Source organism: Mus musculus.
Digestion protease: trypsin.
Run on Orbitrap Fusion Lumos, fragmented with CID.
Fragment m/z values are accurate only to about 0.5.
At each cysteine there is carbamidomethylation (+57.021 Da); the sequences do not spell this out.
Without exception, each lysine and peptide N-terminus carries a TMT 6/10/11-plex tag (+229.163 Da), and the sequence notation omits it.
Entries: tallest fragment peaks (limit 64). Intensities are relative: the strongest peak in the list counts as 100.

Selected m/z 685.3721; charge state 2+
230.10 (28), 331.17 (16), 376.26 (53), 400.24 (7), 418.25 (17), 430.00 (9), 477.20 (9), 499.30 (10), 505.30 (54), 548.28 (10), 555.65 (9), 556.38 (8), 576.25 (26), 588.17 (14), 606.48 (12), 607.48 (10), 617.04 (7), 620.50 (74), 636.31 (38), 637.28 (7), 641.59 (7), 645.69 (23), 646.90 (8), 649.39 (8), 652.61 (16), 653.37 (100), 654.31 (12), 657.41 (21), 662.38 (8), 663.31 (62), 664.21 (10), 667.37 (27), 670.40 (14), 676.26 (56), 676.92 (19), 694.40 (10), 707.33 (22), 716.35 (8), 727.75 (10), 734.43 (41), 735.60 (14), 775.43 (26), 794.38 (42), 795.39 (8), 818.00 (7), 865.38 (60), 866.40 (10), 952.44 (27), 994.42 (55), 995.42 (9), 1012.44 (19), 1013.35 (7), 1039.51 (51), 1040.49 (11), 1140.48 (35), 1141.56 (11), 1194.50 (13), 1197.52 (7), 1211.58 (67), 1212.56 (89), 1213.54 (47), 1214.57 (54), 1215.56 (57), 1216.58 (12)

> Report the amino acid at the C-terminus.
Lysine, i.e. K.

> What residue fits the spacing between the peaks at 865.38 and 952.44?
The spacing comes out at 87.06. That corresponds to serine (S), residue mass 87.03.

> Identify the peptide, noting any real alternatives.
TSSASAMEK
Confidence in the match: near certain, 99%

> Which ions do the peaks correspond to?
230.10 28 ?
331.17 16 b1
376.26 53 y1
400.24 7 b2-H2O
418.25 17 b2
430.00 9 ?
477.20 9 a3
499.30 10 ?
505.30 54 y2
548.28 10 a4
555.65 9 ?
556.38 8 ?
576.25 26 b4
588.17 14 ?
606.48 12 ?
607.48 10 ?
617.04 7 ?
620.50 74 ?
636.31 38 y3
637.28 7 y3 iso1
641.59 7 ?
645.69 23 ?
646.90 8 ?
649.39 8 ?
652.61 16 ?
653.37 100 ?
654.31 12 ?
657.41 21 ?
662.38 8 ?
663.31 62 b5
664.21 10 b5 iso1
667.37 27 ?
670.40 14 ?
676.26 56 precursor-H2O++
676.92 19 ?
694.40 10 ?
707.33 22 y4
716.35 8 b6-H2O
727.75 10 ?
734.43 41 b6
735.60 14 b6 iso1
775.43 26 ?
794.38 42 y5
795.39 8 y5 iso1
818.00 7 ?
865.38 60 y6
866.40 10 y6 iso1
952.44 27 y7
994.42 55 b8
995.42 9 b8 iso1
1012.44 19 ?
1013.35 7 ?
1039.51 51 y8
1040.49 11 y8 iso1
1140.48 35 ?
1141.56 11 ?
1194.50 13 ?
1197.52 7 ?
1211.58 67 ?
1212.56 89 ?
1213.54 47 ?
1214.57 54 ?
1215.56 57 ?
1216.58 12 ?

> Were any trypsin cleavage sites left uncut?
There are none.

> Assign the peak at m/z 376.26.
m/z 376.26: y1, the last residue (K), charge 1+.

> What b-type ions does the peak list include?
b1, b2, b4, b5, b6 and b8.

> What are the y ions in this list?
y1, y2, y3, y4, y5, y6, y7 and y8.